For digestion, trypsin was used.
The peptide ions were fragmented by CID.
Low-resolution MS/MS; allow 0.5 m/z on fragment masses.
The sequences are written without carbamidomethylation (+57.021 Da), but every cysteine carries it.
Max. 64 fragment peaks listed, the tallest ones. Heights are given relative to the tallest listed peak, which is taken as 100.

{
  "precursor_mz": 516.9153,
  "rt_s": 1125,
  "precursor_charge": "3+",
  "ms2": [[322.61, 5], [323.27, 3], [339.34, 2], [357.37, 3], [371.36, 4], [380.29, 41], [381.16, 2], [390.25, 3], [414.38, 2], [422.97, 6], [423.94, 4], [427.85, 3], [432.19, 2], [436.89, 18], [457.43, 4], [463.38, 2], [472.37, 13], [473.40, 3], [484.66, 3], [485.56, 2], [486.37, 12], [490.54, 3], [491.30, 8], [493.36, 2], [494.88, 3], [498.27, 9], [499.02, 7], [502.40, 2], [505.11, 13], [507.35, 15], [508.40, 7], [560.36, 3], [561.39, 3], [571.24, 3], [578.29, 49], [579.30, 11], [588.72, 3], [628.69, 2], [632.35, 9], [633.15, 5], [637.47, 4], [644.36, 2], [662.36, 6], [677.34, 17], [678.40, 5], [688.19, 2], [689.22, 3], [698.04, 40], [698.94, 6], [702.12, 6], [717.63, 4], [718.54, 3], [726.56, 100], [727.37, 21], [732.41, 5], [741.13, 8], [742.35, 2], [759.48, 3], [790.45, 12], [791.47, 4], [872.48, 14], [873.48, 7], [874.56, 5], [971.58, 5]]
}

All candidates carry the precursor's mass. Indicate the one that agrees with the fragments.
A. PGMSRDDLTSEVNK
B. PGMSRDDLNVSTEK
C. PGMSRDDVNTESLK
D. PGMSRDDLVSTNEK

Selected: D, PGMSRDDLVSTNEK.

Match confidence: secure, 99%
Explained peaks: 390.25 (y3), 491.30 (y4), 578.29 (y5), 677.34 (y6), 790.45 (y7), 632.35 (y11^2), 698.04 (y12^2), 726.56 (y13^2), 644.36 (b6), 380.29 (b7^2), 872.48 (b8), 436.89 (b8^2), 486.37 (b9^2), 579.30 (y5 13C), 678.40 (y6 13C), 791.47 (y7 13C), 873.48 (b8 13C)